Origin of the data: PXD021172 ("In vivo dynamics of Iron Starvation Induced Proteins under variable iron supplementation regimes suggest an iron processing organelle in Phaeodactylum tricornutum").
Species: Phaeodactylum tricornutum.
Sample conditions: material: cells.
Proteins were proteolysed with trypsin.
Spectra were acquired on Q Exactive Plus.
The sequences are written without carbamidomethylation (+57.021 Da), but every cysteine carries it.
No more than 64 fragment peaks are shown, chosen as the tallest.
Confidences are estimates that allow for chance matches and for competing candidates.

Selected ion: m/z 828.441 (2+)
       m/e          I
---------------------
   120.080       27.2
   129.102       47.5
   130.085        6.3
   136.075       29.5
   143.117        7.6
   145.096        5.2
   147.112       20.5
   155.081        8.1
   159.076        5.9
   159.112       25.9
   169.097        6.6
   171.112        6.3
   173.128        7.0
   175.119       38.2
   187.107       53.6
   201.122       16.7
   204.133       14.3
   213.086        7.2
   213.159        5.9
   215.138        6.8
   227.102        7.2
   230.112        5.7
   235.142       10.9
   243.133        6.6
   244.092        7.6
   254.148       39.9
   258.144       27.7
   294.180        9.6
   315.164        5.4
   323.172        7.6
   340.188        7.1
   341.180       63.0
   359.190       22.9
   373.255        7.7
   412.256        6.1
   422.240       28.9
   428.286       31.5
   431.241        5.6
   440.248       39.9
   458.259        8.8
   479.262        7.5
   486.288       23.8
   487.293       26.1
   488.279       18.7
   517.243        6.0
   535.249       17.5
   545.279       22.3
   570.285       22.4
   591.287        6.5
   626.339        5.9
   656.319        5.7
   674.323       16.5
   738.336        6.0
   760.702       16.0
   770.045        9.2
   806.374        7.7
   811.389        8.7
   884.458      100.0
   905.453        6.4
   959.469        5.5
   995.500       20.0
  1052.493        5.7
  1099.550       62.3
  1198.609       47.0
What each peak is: imm(F) (120.08), y1-H2O (129.10), y1-NH3 (130.09), VA-CO internal (143.12), y1 (147.11), a2 (159.11), b2-H2O (169.10), VA internal (171.11), TV-CO internal (173.13), b2 (187.11), TV internal (201.12), IE-CO internal (215.14), IE internal (243.13), EGG internal (244.09), b3 (258.14), y2 (294.18), VSQ internal (315.16), b4-H2O (341.18), b4 (359.19), y3 (431.24), b5-H2O (440.25), b5 (458.26), y5 (545.28), PIEGGH internal (591.29), y6-H2O (656.32), y6 (674.32), y8 (884.46), y9-NH3 (995.50), y10 (1099.55), y11 (1198.61)
Shortlist:
* SVATVVSQPIEGGHFK, probability 99%
Modifications: none
Chemical formula: C74H118N20O23
Matched intensity: 61%
Cleavages seen: 11 of 15
From protein: Translation initiation factor beta propellor-like domain-containing protein (PTTT1_LOCUS53454, A0A8J9X8R0)
Position in protein: 73-88
Organism: Phaeodactylum tricornutum
Residues whose order the peaks leave open: S1-V2, S7-Q8, P9-I10